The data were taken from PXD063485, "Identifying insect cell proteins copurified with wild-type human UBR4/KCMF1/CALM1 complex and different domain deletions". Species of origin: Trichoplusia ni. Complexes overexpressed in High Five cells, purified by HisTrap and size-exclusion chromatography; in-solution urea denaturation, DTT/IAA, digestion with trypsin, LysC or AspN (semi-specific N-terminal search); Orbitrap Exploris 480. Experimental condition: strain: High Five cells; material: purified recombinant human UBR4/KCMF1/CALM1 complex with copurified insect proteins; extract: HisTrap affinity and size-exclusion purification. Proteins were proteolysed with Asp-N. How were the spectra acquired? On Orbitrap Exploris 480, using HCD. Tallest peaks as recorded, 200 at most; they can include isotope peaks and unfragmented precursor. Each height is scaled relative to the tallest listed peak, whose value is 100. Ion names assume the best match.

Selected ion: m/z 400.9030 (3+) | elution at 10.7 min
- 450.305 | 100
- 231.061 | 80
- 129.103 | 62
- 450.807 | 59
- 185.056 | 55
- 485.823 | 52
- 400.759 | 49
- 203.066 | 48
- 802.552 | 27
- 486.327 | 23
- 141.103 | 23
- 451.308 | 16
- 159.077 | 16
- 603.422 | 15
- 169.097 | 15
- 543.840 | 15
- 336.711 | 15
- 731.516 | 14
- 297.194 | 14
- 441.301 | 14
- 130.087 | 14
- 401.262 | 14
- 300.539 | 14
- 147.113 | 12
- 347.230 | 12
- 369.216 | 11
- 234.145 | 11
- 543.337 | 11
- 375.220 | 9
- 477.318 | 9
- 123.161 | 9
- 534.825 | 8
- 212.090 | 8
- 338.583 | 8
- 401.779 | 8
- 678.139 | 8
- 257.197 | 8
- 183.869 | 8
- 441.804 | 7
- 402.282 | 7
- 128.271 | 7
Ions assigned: y1 +K 147.113, y2 +S 234.145, y3 +L 347.230, y5 +KK 603.422, y6 +K 731.516, y7 +A 802.552, y8^2 +P 450.305, y8^3 300.539, y9^2 +A 485.823, y10^2 +D 543.337, b2 +DD 231.061, y1-18 129.103, y1-17 130.087, y8-18^2 441.301, y10-17^2 534.825, a2 203.066, int(AP-28) 141.103, int(AP) 169.097, int(KK) 257.197, int(PAK) 297.194, y8-18^2 isotope 441.804, y8^2 isotope 450.807, y8^2 2nd isotope 451.308, y9^2 isotope 486.327
Suggested sequence: DDAPAKKKLSK (0.99)
Formula: C52H93N15O17
Calculated monoisotopic mass: 1199.6874 Da
Explained intensity: 72%
Organism: Trichoplusia ni
Neutral mass: 1199.687 Da
Residues whose order the peaks leave open: none